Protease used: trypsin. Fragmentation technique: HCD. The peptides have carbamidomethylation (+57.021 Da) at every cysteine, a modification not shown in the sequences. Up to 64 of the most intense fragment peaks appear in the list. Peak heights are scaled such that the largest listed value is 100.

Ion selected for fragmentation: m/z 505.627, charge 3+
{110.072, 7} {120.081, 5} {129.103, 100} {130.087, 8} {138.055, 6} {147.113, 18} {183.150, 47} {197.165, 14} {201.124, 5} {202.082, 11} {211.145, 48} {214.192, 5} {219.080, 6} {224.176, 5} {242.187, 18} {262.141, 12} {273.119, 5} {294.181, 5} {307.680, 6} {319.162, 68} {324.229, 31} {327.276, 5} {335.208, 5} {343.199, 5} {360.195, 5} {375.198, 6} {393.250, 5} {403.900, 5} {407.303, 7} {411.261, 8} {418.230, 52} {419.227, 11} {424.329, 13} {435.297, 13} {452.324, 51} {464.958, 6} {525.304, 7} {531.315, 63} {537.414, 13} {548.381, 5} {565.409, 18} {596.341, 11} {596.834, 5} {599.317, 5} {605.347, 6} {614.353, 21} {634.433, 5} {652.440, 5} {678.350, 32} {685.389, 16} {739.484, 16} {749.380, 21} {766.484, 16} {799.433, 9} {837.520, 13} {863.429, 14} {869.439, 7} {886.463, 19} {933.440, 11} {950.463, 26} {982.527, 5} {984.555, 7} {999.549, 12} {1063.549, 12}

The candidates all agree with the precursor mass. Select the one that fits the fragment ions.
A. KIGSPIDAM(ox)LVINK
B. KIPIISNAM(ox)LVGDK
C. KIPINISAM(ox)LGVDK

KIPIISNAM(ox)LVGDK, choice B. Counting the matched b and y ions gives 2 for A, 18 for B and 13 for C.

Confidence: very strong, 99%
Peak labels: y1-H2O 129.103 | y3 319.162 | y5 531.315 | y4 418.230 | b4 452.324 | internal IP 211.145 | internal IP-CO 183.150 | y6 678.350 | internal IPI 324.229 | y9 950.463 | y7 749.380 | y6-CH4SO 614.353 | y9-CH4SO 886.463 | b5 565.409 | y1 147.113 | b2 242.187 | b7 766.484 | y7-CH4SO 685.389 | y8 863.429 | a4 424.329 | a5 537.414 | b4-NH3 435.297 | b8 837.520 | y10-CH4SO 999.549 | y10 1063.549 | y2 262.141 | y9-NH3 933.440 | internal PIISNA 596.341 | internal SN 202.082 | y8-CH4SO 799.433 | y1-NH3 130.087 | internal PIIS 411.261 | internal PIISN 525.304 | b9 984.555 | y7++ 375.198 | internal AM(ox) 219.080 | b5-NH3 548.381 | b2-H2O 224.176 | y7-CH4SO++ 343.199 | internal SNA 273.119 | internal M(ox)LV 360.195 | b6 652.440 | b6-H2O 634.433 | a2 214.192 | internal IS 201.124